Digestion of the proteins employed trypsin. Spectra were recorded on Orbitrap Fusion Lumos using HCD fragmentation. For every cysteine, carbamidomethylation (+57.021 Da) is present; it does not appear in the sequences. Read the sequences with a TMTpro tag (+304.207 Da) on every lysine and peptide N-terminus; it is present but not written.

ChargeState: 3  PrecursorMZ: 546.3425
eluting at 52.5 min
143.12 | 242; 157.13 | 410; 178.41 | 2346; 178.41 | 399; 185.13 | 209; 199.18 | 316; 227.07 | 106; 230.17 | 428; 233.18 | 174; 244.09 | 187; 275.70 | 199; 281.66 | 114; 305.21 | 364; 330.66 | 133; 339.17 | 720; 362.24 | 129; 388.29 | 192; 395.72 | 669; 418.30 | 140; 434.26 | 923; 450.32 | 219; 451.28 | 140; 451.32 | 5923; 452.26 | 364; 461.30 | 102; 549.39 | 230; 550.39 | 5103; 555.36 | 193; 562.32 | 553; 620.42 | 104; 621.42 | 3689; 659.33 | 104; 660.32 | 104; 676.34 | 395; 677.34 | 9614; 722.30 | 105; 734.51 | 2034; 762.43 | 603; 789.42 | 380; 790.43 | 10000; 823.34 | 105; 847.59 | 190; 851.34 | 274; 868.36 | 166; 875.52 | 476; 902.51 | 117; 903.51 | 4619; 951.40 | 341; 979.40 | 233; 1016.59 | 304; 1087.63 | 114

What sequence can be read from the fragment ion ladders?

With m/z 546.3425 and charge 3+, the precursor has a neutral mass of 1636.006 Da.

Beginning at water plus a proton (19.018), read the y ions from the C-terminus:
y1 451.32: +432.30 = K(+304.21)
y2 550.39: +99.07 = V
y3 621.42: +71.03 = A
y4 734.51: +113.09 = L/I
y5 847.59: +113.08 = L/I
From the last y ion to the whole peptide (MH+): 789.42 = unidentified residues

b ladder as read from the N-terminus, with a proton (1.007) as the base:
b1 434.26: +433.25 = E with the terminal +304.21
b2 562.32: +128.06 = Q
b3 677.34: +115.02 = D
b4 790.43: +113.09 = L/I
b5 903.51: +113.08 = L/I
b6 1016.59: +113.08 = L/I
b7 1087.63: +71.04 = A
What is left from the last b ion to MH+ less water: 531.37 = a gap that may be K(+304.21) + V (this step gives no order)

The matched sequence, EQDLILAVK, has a theoretical mass of 1636.006 Da. The masses do not tell L from I, so that choice is not read from the ladders.

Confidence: confident
Annotation:
* 790.43 = b4
* 677.34 = b3
* 451.32 = y1
* 550.39 = y2
* 903.51 = b5
* 621.42 = y3
* 734.51 = y4
* 434.26 = b1
* 762.43 = a4
* 562.32 = b2
* 875.52 = a5
* 157.13 = int(LA-CO)
* 305.21 = cleaved tag
* 1016.59 = b6
* 185.13 = int(LA)
* 275.70 = y2++
* 847.59 = y5
* 244.09 = int(QD)
* 1087.63 = b7
* 659.33 = b3-H2O
* 660.32 = b3-NH3